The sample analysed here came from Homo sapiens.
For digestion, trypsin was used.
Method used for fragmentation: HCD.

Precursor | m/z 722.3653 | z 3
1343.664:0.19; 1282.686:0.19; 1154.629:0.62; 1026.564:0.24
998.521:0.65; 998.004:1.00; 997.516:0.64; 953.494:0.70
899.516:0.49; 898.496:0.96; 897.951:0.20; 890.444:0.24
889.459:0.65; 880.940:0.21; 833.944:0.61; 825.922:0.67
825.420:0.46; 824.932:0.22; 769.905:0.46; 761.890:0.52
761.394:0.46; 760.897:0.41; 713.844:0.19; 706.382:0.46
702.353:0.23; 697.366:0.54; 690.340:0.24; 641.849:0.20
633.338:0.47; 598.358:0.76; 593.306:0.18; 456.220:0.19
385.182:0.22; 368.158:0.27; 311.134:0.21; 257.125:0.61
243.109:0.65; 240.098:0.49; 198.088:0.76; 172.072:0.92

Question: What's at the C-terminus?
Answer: The residue is lysine (K).

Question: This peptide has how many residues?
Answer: The peptide is 19 residues long.

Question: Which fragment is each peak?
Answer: 598.36 -> y6, 898.50 -> y9 +GSR, 1026.56 -> y10 +Q, 1154.63 -> y11 +Q, 1282.69 -> y12 +Q, 641.85 -> y12^2+, 769.91 -> y14^2+ +QQ, 833.94 -> y15^2+ +Q, 897.95 -> y16^2+ +Q, 997.52 -> y18^2+ +AQ, 172.07 -> b1 +[Carbamyl]-Q, 243.11 -> b2 +A, 633.34 -> y12-17^2+, 697.37 -> y13-17^2+, 760.90 -> y14-18^2+, 761.39 -> y14-17^2+, 824.93 -> y15-18^2+, 825.42 -> y15-17^2+, 889.46 -> y16-17^2+, 953.49 -> y17-17^2+, 257.13 -> int. QQ, 385.18 -> int. QQQ, 456.22 -> int. AQQQ, 761.89 -> y14-17^2+ M+1, 825.92 -> y15-17^2+ M+1

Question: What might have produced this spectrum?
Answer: [Carbamyl]-QAQQQQQQQQGSRPPGLSK (0.99)

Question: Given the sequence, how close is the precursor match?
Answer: That is an error of +0.3 ppm, since the calculated m/z is 722.3651.

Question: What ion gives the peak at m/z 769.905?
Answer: It is y14^2+ at m/z 769.905: the last 14 residues (QQQQQGSRPPGLSK), charge 2+.

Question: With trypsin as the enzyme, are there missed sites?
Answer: Zero missed sites.

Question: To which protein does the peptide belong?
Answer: MAX gene-associated protein (MGA, Q8IWI9), residues 972 to 990.